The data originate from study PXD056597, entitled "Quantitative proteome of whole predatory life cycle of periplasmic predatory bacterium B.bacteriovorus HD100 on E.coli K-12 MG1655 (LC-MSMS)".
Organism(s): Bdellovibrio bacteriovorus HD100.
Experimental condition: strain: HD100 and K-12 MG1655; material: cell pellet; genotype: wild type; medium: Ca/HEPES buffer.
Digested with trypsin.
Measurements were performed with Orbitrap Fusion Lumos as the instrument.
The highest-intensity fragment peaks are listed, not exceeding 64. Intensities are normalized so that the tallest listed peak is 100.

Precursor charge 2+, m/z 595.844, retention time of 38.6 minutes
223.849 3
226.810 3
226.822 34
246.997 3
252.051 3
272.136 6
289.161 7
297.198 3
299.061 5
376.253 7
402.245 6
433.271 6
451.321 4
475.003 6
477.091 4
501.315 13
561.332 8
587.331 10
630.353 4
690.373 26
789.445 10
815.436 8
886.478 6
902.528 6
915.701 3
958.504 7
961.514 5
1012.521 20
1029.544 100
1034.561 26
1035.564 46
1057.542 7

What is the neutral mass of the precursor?
First m/z − 1.00728, then × 2: 1189.673 Da.

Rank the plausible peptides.
[TMTpro]-AGQEVLNR
Match confidence: almost certain, 99%

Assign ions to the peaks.
690.373 -> b(4)+; 501.315 -> y(4)+; 789.445 -> b(5)+; 587.331 -> prec-NH3++; 815.436 -> y(7)+; 561.332 -> b(3)+; 289.161 -> y(2)+; 376.253 -> b(1)+; 433.271 -> b(2)+; 402.245 -> y(3)+; 902.528 -> b(6)+; 272.136 -> y(2)-NH3+; 630.353 -> y(5)+

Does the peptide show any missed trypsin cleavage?
No site was missed.

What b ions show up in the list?
b1, b2, b3, b4, b5 and b6.